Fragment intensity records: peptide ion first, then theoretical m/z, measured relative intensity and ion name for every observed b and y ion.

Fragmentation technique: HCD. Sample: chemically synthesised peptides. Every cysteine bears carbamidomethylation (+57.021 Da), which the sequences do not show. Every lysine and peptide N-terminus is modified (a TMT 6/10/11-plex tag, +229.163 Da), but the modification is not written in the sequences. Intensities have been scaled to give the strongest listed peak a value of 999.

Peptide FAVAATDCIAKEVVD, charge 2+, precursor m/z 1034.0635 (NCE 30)
377.239	230	b1
448.276	410	b2
547.344	500	b3
618.381	340	b4
689.418	220	b5
790.466	100	b6
803.955	270	b11^2+
818.482	130	y5
868.476	659	b12^2+
889.519	130	y6
905.493	240	b7
918.010	999	b13^2+
967.545	979	b14^2+
1002.603	50	y7
1065.524	70	b8
1162.634	190	y8
1178.608	60	b9
1249.645	70	b10
1277.661	80	y9
1378.708	140	y10
1449.746	170	y11
1520.783	160	y12
1619.851	50	y13
1690.888	50	y14

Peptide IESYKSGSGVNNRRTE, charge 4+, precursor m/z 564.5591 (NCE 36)
148.060	91	y1
343.254	91	b1
405.209	91	y3
472.297	182	b2
540.329	454	b5^2+
559.329	182	b3
583.845	91	b6^2+
595.313	272	y14^3+
612.355	272	b7^2+
638.327	363	y15^3+
655.871	182	b8^2+
684.382	999	b9^2+
733.916	182	b10^2+

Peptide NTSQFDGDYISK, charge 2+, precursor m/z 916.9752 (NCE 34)
344.213	444	b1
376.276	389	y1
445.261	333	b2
463.308	721	y2
532.293	222	b3
576.392	278	y3
660.351	389	b4
739.455	888	y4
807.420	166	b5
854.482	55	y5
911.504	943	y6
922.447	999	b6
1026.531	222	y7
1094.495	611	b8
1173.599	222	y8
1257.558	278	b9
1301.657	55	y9
1370.643	166	b10
1388.690	166	y10
1457.675	55	b11
1489.737	111	y11

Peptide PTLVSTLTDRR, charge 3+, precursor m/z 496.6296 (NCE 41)
166.114	849	y2^2+
175.119	839	y1
223.627	30	y3^2+
274.151	40	y4^2+
330.693	30	y5^2+
331.220	330	y2
381.217	30	y6^2+
424.733	30	y7^2+
428.271	859	b2
474.267	40	y8^2+
541.355	999	b3
547.295	40	y4
640.423	300	b4
660.379	30	y5
727.455	160	b5
848.458	40	y7
947.527	30	y8
1157.661	30	b9

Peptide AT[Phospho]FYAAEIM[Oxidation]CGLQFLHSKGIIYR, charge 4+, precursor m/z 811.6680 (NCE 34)
175.119	90	y1
301.207	30	b1
338.182	40	y2
451.266	80	y3
482.221	100	b2
533.335	180	y7^2+
601.864	400	y8^2+
621.372	60	y5
629.290	90	b3
641.028	100	y14^3+
658.406	240	y9^2+
690.039	160	y15^3+
727.734	90	y16^3+
731.940	410	y10^2+
792.353	400	b4
795.970	500	y11^2+
852.512	210	y12^2+
863.390	470	b5
881.022	609	y13^2+
934.427	370	b6
961.038	999	y14^2+
1034.555	420	y15^2+
1063.470	659	b7
1065.662	60	y7
1091.097	140	y16^2+
1155.619	50	y17^2+
1176.554	130	b8
1202.721	40	y8

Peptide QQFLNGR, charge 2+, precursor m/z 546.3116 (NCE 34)
175.119	819	y1
232.140	210	y2
346.183	160	y3
358.229	799	b1
459.267	220	y4
486.287	839	b2
606.336	330	y5
633.356	999	b3
734.394	549	y6
746.440	629	b4
860.483	380	b5
917.504	270	b6